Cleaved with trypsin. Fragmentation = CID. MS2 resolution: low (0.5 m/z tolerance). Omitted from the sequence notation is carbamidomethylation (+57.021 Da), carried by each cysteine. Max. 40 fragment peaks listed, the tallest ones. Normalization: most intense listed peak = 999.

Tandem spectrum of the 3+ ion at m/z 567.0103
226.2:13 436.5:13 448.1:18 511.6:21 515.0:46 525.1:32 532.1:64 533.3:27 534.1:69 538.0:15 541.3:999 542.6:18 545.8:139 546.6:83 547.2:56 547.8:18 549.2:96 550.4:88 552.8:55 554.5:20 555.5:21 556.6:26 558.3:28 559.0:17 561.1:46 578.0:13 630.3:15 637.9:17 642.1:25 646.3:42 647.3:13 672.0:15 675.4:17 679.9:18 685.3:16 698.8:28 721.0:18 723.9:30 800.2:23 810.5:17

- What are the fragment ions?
  549.2 y5, 646.3 y6 +P, 642.1 y12^2, 534.1 y15^3 +GFL, 561.1 p-H2O^3, 647.3 y6 M+1

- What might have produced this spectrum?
  * VGFLKPVSPKPTSLTK (confidence 0.99)

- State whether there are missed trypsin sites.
  Zero.